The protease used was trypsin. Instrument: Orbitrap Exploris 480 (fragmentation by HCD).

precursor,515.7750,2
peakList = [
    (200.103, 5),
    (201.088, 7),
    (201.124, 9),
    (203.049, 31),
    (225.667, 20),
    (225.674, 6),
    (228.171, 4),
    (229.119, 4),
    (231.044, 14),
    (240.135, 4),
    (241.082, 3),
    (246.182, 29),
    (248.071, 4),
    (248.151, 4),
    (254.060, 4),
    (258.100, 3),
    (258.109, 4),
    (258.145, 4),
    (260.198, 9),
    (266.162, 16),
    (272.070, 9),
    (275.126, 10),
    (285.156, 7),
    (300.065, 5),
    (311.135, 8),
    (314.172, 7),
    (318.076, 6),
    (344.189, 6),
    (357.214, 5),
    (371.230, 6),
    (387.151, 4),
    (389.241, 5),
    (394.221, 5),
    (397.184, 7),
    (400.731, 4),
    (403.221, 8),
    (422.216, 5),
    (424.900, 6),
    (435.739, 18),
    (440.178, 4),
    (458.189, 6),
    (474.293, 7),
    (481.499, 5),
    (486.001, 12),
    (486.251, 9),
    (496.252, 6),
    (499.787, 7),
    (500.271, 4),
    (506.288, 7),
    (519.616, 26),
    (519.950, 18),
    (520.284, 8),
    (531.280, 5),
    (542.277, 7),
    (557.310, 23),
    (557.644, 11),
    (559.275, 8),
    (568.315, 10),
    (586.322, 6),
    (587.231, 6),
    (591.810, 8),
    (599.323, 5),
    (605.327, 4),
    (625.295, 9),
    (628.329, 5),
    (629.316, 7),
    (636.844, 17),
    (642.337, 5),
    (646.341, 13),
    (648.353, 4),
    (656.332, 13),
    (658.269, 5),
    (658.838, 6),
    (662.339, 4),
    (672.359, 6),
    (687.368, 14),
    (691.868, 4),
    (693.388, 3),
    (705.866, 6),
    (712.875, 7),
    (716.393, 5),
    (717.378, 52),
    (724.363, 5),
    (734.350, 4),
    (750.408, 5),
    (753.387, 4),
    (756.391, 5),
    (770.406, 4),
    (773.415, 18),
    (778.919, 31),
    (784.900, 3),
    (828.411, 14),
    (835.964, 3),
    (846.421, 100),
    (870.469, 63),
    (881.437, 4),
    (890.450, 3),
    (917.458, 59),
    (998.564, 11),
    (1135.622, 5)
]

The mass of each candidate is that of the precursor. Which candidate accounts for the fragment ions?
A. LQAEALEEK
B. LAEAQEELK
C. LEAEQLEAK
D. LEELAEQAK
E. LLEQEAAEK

Option B. Matched fragment ions of the b and y series: 1 for A, 7 for B, 3 for C, 1 for D and 1 for E.

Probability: 98%
Fragment assignments:
| m/z | ion |
|---|---|
| 260.198 | y2 |
| 314.172 | b3 |
| 371.230 | y3-H2O |
| 387.151 | int(QEE) |
| 389.241 | y3 |
| 458.189 | int(EAQE) |
| 500.271 | y4-H2O |
| 628.329 | y5-H2O |
| 629.316 | y5-NH3 |
| 646.341 | y5 |
| 717.378 | y6 |
| 828.411 | y7-H2O |
| 846.421 | y7 |
| 917.458 | y8 |